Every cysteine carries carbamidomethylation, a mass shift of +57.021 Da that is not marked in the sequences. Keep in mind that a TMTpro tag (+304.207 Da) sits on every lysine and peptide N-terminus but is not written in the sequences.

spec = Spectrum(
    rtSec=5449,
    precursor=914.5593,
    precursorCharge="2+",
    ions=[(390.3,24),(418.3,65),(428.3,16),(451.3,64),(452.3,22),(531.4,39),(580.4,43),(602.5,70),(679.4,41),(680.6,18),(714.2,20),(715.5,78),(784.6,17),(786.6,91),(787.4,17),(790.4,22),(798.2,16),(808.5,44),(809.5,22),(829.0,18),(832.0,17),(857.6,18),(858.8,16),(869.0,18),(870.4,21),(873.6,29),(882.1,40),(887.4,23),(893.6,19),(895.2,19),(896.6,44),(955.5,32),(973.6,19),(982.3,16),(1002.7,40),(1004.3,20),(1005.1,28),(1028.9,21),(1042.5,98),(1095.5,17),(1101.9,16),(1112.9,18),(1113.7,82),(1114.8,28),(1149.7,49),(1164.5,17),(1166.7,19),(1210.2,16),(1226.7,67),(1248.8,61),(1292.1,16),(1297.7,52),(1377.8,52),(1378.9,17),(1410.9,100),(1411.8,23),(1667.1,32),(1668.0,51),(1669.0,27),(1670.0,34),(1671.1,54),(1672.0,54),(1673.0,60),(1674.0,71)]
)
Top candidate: ILALASFEVEK
Est. probability: 0.99
Mods: only the fixed ones | Calculated mass: 1827.1003 Da | Error: +2.1 ppm | Share of listed intensity explained: 60% | Backbone bonds with an ion: 10 of 10 | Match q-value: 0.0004 | Protein: Protein LZIC (LZIC, Q8WZA0) | Protein positions: 177-187
Explained peaks:
y10 1410.9
y6 1042.5
b5 786.6
y7 1113.7
b4 715.5
b3 602.5
y8 1226.7
b1 418.3
y1 451.3
b9 1248.8
b10 1377.8
y9 1297.7
b8 1149.7
y4 808.5
y2 580.4
y3 679.4
b7-18 1002.7
b2 531.4
y5 955.5
b6 873.6
y7 isotope 1114.8
a1 390.3
y10 isotope 1411.8
y4 isotope 809.5
y1 isotope 452.3
y4-18 790.4
y3 isotope 680.6
b5 isotope 787.4
b10 isotope 1378.9

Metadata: Origin (species): Homo sapiens. Experimental condition: material: retina (macular punch inferior to fovea); mixed in multiplex: post-mortem interval 12 h and 18 h, 7 donors; fraction: high pH fraction 34% acetonitrile. Protein cleavage by trypsin. Spectra were recorded on Orbitrap Eclipse using CID fragmentation. Fragment tolerance: 0.5 m/z.